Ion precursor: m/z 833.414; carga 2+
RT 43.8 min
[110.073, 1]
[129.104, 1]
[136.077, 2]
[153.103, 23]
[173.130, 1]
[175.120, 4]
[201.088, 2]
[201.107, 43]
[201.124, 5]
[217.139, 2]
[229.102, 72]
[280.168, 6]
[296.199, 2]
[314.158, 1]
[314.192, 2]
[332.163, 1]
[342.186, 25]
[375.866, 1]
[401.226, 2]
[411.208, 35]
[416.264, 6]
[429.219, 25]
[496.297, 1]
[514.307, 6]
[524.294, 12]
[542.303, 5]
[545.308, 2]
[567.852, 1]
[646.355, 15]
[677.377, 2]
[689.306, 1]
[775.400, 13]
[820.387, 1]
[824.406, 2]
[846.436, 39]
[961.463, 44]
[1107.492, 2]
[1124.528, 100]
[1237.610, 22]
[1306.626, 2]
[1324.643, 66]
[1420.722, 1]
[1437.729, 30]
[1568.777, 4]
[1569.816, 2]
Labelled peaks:
y9	1124.528
b2	229.102
y11	1324.643
y8	961.463
a2	201.107
y7	846.436
b4-H2O	411.208
y12	1437.729
b4	429.219
b3	342.186
y10	1237.610
y5	646.355
y6	775.400
b5-H2O	524.294
y3	416.264
a5	514.307
b5	542.303
internal IS	201.124
y13	1568.777
y1	175.120
y4	545.308
y11-H2O	1306.626
internal AE	201.088
a3	314.192
y9-NH3	1107.492
immonium Y	136.077
a4	401.226
precursor-H2O(2+)	824.406
b7	820.387
internal IS-CO	173.130
internal MIS	332.163
Matches:
#1 PMISIYDAETEQLR: very strong
Chemical formula: C72H116N18O25S | Calculated mass: 1664.8080 Da | Matched intensity: 93% | Precursor neutral mass: 1664.813 Da | Residues the ladder does not order: Q12-L13

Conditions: Sampled organism(s): Homo sapiens. Fragmentation = HCD.